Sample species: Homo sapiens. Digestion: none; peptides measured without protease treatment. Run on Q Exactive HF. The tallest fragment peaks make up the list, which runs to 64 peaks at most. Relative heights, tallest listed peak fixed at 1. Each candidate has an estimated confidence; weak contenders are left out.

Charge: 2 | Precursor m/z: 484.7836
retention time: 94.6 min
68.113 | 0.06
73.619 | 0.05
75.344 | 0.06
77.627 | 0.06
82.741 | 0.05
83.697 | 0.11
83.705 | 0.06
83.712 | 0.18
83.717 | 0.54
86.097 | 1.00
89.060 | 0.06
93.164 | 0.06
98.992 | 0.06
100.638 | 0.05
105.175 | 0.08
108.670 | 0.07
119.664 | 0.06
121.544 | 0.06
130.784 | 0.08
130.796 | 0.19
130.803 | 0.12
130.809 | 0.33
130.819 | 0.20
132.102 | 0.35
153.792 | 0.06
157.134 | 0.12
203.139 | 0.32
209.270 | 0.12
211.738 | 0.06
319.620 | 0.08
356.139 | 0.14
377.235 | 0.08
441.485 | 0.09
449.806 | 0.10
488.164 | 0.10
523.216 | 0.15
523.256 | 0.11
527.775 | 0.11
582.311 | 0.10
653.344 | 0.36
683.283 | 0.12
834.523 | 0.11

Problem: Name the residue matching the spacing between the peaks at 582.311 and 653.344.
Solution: Taking the difference yields 71.033, in agreement with alanine (A), residue mass 71.037.

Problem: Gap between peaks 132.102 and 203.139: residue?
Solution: With a residue mass of 71.037, alanine (A) matches the gap of 71.037.

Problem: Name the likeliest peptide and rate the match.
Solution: M[Oxidation]HALLAIAL [99%]

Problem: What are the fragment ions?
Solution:
* 86.097 = Imm-L/I
* 132.102 = y1+
* 203.139 = y2+
* 356.139 = b3+
* 582.311 = b5+
* 653.344 = b6+